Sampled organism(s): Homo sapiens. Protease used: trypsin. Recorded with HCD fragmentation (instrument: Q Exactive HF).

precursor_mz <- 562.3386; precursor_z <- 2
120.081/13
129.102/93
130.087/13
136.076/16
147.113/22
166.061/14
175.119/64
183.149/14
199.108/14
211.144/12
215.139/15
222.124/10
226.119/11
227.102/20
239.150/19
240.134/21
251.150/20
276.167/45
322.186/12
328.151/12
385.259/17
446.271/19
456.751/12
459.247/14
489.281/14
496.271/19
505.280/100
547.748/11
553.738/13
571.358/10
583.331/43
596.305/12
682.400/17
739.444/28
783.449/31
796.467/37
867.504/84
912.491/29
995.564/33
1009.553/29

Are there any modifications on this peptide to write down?
No modification to report.

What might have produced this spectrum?
KQAGPASVPLR
Confidence: 90%

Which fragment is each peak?
175.119 -> y_1; 385.259 -> y_3; 571.358 -> y_5; 739.444 -> y_7; 796.467 -> y_8; 867.504 -> y_9; 995.564 -> y_10; 489.281 -> y_10-H2O^2+; 239.150 -> b_2-H2O; 240.134 -> b_2-NH3; 226.119 -> AGP internal

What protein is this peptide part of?
Protein disulfide-isomerase A3 (PDIA3, P30101), residues 130 to 140.

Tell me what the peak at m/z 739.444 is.
m/z 739.444: y_7, the last 7 residues (PASVPLR), charge 1+.

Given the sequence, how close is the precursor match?
The calculated m/z is 562.3327, so the error is +10.4 ppm.

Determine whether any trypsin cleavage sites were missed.
Uncut after K1; total 1.